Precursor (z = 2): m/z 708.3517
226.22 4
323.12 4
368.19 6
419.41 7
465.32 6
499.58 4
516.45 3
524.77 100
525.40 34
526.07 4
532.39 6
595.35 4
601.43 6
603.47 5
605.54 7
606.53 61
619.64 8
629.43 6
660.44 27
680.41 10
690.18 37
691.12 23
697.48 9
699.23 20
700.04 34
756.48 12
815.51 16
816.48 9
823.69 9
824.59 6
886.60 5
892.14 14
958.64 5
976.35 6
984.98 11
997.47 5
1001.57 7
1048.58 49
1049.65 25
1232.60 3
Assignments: y9(2+) 524.77; y10(2+) 606.53; y9 1048.58; y6 660.44; y9 isotope 1049.65; precursor-H2O(2+) 699.23; b6 756.48; y7 823.69; y3 419.41; y7 isotope 824.59; y4 532.39; b4 465.32; b3 368.19; y5 603.47; b9 997.47
Leading candidate: GFYPQYGALE[+14.0157]TR [good]
Modified residues: methylation on E10
Elemental formula: C66H94N16O19
Theoretical neutral mass: 1414.6881 Da
Intensity explained: 56%
Cleavages seen: 8 of 11
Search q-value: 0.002
Measured neutral mass: 1414.689 Da

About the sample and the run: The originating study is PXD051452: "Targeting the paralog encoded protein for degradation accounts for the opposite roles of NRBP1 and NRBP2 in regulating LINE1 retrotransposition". The sample derives from Homo sapiens. CHAPS lysis, anti-NRBP1/2 or IgG immunoprecipitation on Protein G Dynabeads, 4–12% Bis-Tris gel, in-gel trypsin digestion; nanoLC C18 on LTQ Orbitrap XL (TOP5) or Orbitrap Elite (TOP25), data-dependent acquisition. The sample: strain: MCF-7; material: cells; extract: immunoprecipitate, in-gel trypsin digest. Digestion of the proteins employed trypsin. Fragment masses are of low resolution, good to about 0.5 m/z.